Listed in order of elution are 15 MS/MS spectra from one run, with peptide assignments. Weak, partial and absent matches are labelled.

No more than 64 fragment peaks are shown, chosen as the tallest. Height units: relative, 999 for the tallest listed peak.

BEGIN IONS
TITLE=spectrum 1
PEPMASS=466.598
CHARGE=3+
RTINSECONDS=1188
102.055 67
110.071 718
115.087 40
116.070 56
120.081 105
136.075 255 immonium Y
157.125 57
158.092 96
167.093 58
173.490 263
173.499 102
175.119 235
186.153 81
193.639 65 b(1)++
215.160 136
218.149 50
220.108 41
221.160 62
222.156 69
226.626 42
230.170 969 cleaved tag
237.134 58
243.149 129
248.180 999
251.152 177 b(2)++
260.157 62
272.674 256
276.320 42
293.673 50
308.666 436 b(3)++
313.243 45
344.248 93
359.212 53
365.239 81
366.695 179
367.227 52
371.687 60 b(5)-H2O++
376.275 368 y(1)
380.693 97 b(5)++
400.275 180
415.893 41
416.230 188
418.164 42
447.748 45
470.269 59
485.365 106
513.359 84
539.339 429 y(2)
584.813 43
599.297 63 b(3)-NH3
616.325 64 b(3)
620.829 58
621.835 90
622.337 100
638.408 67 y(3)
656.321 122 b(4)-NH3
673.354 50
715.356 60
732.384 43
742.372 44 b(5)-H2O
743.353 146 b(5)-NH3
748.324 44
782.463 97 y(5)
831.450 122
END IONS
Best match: (tmt)-RDDGSVYK(tmt)
Reliability: high, 99%
Calculated mass: 1396.7716 Da

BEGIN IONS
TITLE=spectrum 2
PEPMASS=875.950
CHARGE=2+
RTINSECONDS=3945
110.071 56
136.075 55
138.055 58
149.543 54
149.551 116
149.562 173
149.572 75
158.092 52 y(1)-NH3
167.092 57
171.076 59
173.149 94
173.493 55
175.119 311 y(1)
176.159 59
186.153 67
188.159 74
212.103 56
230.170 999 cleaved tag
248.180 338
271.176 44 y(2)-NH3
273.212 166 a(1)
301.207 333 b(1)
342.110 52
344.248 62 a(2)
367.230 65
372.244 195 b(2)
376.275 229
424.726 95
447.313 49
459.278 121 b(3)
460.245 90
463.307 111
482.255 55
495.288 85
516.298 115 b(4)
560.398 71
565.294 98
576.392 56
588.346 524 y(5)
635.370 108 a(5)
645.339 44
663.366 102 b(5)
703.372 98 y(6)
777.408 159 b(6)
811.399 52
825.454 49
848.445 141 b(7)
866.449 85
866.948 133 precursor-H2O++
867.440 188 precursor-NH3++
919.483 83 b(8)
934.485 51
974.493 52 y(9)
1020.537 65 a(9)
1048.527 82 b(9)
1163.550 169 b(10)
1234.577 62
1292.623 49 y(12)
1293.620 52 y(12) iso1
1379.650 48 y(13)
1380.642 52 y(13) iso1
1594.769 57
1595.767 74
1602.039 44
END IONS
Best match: (tmt)-AASGFNAAEDAQTLR
Reliability: high, 99%
Calculated mass: 1749.8849 Da

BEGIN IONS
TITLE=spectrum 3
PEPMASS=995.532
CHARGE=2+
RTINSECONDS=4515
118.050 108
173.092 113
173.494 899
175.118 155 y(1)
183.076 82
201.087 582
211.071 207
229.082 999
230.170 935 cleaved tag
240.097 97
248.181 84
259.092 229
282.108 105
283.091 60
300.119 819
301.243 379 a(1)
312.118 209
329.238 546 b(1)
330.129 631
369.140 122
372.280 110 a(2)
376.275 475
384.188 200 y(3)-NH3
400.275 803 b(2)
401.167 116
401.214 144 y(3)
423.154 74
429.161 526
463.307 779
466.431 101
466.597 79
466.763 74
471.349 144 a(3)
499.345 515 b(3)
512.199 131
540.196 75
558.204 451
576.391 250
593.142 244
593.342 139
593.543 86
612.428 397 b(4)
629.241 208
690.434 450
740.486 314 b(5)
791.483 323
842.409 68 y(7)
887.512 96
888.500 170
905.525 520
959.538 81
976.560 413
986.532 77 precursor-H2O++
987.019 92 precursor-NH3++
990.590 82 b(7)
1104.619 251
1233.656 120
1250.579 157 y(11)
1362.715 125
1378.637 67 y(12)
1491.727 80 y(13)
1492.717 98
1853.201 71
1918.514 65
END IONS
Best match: (tmt)-VAVLQYSGTGQQQPER
Reliability: high, 99%
Calculated mass: 1989.0482 Da

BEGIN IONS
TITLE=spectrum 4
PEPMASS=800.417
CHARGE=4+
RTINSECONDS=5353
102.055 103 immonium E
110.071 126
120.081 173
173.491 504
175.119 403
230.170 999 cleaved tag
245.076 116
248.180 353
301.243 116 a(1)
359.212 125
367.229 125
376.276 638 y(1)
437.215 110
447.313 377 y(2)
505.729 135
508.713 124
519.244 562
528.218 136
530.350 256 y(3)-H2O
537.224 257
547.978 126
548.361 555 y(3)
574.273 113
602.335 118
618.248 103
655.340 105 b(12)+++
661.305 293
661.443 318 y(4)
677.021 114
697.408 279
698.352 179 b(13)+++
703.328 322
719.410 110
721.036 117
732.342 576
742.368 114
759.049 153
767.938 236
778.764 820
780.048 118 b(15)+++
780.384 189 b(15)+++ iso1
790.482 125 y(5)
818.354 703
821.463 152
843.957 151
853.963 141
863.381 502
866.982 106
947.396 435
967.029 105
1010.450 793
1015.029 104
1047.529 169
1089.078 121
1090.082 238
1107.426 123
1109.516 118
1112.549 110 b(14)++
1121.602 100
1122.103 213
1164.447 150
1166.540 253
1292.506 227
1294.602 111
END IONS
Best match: (tmt)-VK(tmt)EM(ox)TERLEDEEEMNAELTAK(tmt)
Reliability: low, 60%
Next best: (tmt)-VK(tmt)EMTERLEDEEEM(ox)NAELTAK(tmt), very low, 30%
Further peaks fit a co-eluting peptide: (tmt)-EC(cam)PSDEC(cam)GAGVFMASHFDR, 3+, precursor 801.01. Ions: y(1) 175.119, y(3) 437.215, b(2) 519.244, y(4) 574.273, y(5) 661.305, b(4) 703.328, y(6) 732.342, b(5) 818.354, y(7) 863.381, b(6) 947.396, y(8) 1010.450, b(7) 1107.426, y(9) 1109.516, b(8) 1164.447, y(10) 1166.540, b(10) 1292.506, y(12) 1294.602

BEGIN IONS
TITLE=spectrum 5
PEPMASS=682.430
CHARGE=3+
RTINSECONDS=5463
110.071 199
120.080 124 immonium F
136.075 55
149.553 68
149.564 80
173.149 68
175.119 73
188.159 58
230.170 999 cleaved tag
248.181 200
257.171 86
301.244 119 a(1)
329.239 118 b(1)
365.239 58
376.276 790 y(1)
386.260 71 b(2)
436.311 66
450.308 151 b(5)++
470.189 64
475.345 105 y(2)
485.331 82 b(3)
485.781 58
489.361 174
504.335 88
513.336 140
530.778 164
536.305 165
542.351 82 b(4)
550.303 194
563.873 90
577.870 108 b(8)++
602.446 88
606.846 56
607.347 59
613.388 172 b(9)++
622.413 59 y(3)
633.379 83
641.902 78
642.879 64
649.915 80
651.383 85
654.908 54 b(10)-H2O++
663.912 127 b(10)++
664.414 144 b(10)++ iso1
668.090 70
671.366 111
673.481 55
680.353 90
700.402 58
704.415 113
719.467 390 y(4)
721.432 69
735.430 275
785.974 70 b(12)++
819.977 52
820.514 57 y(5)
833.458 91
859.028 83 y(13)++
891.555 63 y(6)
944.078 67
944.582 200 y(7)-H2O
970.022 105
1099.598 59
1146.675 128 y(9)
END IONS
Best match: (tmt)-VGVGK(tmt)PSAATPFVK(tmt)
Reliability: high, 99%
Calculated mass: 2044.2653 Da

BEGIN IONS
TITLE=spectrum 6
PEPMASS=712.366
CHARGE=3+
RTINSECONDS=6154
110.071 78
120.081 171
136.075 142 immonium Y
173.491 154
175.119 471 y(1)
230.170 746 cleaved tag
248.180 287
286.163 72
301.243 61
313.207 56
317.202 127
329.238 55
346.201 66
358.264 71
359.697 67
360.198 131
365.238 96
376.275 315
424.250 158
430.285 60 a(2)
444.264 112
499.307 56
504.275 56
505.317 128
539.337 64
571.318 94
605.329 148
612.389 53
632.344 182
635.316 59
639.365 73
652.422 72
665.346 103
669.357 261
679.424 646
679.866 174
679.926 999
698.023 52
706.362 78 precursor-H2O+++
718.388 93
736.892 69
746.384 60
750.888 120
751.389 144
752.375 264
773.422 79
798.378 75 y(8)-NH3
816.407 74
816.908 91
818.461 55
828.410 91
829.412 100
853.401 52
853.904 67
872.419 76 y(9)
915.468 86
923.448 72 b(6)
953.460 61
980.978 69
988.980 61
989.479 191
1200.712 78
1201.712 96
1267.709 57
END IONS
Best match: (tmt)-EVYMGNVLQGGEGQAPTR
Reliability: fairly high, 90%
Calculated mass: 2134.0680 Da

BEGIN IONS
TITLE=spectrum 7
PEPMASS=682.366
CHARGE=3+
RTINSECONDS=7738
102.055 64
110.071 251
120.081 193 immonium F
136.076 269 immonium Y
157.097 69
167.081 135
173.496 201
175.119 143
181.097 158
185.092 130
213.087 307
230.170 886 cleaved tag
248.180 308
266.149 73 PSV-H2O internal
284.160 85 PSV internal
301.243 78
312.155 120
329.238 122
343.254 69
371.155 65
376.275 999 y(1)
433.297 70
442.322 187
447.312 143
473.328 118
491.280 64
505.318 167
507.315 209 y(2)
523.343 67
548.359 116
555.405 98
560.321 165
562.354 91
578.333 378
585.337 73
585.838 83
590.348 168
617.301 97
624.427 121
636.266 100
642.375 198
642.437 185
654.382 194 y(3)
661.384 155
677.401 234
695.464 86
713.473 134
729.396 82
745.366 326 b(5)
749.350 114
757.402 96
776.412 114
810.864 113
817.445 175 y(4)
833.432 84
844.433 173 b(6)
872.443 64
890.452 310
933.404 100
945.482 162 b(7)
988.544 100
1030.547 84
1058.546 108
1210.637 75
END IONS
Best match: (tmt)-SQGQDVTPSVYFMK(tmt)
Reliability: high, 99%
Calculated mass: 2044.0705 Da

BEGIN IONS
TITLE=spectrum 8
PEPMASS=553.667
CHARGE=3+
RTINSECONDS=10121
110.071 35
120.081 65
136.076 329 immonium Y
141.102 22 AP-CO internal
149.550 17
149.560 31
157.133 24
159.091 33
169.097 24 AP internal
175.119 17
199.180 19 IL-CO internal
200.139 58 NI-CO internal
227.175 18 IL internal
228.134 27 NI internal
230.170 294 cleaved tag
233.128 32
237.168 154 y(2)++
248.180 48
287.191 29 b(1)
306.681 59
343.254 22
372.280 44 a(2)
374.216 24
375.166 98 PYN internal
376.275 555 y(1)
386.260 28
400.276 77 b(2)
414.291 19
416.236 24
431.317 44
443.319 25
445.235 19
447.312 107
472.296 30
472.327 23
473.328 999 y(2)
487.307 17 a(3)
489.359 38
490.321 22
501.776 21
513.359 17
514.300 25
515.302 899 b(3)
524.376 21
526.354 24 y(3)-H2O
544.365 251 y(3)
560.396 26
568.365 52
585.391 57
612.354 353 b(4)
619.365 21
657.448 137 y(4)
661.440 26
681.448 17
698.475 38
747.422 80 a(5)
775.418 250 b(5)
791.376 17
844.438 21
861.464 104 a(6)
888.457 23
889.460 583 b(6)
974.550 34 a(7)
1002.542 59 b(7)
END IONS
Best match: (tmt)-GLDPYNILAPK(tmt)
Reliability: high, 99%
Calculated mass: 1657.9809 Da

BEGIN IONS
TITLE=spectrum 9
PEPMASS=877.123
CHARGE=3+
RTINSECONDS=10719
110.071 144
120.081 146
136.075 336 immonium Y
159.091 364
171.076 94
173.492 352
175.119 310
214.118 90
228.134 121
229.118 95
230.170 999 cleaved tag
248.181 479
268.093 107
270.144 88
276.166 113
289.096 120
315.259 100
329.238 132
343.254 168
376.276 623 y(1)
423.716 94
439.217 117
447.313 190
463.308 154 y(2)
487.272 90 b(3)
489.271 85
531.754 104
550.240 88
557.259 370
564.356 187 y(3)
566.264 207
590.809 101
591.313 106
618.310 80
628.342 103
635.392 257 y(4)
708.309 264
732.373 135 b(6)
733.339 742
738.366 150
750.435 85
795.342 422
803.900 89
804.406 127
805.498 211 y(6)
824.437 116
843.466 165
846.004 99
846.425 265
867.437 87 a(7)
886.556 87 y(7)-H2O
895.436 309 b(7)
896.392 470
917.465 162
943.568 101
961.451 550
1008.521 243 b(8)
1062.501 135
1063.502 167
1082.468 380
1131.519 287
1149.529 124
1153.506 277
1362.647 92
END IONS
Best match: (tmt)-AADSGTYIC(cam)QLSNDVGIATSK(tmt)
Reliability: fairly high, 90%
Calculated mass: 2628.3471 Da

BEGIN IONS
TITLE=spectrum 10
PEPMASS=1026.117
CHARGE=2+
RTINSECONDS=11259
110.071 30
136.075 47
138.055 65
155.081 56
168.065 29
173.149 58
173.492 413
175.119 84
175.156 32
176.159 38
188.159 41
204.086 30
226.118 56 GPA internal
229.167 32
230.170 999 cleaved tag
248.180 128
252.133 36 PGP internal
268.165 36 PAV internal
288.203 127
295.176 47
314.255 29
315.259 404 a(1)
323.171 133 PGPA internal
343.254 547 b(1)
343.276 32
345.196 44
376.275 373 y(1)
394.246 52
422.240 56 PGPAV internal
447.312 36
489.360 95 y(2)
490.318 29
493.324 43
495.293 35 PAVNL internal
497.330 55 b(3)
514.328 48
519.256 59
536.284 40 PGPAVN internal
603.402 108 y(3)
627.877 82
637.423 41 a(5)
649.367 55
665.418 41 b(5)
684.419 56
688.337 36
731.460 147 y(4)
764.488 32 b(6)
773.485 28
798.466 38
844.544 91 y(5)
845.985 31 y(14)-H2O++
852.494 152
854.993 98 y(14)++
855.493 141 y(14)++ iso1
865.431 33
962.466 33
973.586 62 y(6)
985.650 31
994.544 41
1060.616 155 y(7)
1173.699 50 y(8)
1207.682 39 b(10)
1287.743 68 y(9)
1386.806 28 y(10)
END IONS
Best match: (tmt)-LPGPAVNLSEIQNIK(tmt)
Reliability: high, 99%
Calculated mass: 2050.2192 Da

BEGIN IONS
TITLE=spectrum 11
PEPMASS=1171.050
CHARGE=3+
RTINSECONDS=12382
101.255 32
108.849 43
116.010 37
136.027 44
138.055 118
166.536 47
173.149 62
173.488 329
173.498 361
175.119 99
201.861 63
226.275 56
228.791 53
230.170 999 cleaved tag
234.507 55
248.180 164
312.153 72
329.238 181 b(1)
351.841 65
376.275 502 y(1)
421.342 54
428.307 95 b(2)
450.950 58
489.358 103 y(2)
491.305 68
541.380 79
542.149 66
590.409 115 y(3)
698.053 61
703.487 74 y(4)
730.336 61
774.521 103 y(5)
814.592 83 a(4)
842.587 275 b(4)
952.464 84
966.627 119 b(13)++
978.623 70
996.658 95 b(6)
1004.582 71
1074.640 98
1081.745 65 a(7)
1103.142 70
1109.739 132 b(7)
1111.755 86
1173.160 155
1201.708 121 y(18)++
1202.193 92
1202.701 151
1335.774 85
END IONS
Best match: (tmt)-VVGK(tmt)PGIPTGPIK(tmt)FEEVTAEAITLK(tmt)
Reliability: fairly high, 90%
Calculated mass: 3510.1248 Da

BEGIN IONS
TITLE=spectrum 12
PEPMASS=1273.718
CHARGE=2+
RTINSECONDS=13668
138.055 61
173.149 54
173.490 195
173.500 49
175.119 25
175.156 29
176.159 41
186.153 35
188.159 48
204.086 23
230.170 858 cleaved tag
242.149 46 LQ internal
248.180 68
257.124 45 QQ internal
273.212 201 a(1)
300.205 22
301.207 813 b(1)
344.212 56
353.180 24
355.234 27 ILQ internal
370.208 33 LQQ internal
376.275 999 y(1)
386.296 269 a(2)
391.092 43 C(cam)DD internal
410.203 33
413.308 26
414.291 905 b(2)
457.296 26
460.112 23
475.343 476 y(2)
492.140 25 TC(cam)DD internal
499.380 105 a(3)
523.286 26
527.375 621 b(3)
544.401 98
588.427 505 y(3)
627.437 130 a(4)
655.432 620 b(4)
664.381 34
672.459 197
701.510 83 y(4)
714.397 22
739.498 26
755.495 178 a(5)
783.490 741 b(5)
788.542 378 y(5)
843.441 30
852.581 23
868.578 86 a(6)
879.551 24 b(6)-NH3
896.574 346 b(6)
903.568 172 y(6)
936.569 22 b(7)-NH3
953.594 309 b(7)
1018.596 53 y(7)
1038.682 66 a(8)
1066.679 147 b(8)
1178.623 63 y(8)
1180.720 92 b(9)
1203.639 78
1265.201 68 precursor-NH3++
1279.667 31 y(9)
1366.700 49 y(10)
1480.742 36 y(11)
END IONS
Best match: (tmt)-AILQQLGLNSTC(cam)DDSILVK(tmt)
Reliability: high, 99%
Calculated mass: 2545.4191 Da

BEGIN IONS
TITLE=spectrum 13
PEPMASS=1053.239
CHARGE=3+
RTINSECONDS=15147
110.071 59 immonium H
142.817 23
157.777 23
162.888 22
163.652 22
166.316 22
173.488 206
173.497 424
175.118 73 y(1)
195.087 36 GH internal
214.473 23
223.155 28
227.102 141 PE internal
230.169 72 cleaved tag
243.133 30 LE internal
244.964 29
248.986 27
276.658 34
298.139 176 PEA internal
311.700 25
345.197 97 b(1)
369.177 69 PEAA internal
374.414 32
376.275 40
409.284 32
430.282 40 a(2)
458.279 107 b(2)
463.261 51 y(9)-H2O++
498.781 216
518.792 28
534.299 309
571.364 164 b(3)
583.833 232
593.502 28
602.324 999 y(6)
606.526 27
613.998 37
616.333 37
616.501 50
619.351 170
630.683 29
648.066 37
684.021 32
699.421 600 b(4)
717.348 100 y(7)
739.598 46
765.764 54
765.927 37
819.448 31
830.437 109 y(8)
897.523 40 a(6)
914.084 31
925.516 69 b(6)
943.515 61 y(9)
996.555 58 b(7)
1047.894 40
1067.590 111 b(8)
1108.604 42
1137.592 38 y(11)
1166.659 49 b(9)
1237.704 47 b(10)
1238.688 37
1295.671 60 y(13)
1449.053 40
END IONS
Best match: (tmt)-DLLQPEAAVALLEAQAGTGHIIDPATSAR
Reliability: high, 99%
Calculated mass: 3156.6982 Da

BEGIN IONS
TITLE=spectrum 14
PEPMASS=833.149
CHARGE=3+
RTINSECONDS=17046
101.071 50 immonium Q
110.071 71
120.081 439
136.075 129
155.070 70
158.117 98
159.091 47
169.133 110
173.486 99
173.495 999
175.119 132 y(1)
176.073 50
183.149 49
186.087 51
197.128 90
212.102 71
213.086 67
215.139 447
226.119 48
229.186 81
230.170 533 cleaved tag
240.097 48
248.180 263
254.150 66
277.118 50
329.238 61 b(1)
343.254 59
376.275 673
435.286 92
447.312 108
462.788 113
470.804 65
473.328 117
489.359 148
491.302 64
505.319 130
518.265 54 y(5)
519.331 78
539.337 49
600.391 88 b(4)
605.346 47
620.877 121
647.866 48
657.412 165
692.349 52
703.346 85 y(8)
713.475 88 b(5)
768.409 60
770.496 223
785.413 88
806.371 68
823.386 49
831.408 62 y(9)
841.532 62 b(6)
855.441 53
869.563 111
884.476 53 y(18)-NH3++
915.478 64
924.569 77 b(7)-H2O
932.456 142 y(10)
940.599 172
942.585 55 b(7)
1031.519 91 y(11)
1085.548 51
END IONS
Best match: (tmt)-VLSALQTIQGLLVTQGGAGSQAR
Reliability: fairly high, 90%
Calculated mass: 2496.4227 Da

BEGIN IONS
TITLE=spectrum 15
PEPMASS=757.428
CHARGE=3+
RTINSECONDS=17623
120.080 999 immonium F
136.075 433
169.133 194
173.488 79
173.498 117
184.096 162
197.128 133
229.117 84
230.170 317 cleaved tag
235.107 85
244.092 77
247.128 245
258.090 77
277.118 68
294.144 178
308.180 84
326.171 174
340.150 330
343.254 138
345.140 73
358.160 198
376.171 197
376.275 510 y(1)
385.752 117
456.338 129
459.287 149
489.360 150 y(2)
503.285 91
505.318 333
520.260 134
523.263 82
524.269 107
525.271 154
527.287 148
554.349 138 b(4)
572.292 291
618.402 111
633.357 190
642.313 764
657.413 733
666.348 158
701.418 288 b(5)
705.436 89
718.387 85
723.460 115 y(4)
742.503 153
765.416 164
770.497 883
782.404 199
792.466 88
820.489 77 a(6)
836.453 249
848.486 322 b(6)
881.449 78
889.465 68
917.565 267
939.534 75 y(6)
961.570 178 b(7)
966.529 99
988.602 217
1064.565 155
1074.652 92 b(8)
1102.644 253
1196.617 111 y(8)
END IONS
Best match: (tmt)-GPGLFFILPC(cam)TDSFIK(tmt)
Reliability: high, 99%
Calculated mass: 2269.2586 Da

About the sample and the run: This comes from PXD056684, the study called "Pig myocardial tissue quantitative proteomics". Organism of origin: Sus scrofa domesticus. Experimental condition: strain: Large White; material: myocardial tissue. Proteins were cut into peptides with trypsin. Acquisition: HCD on Orbitrap Fusion.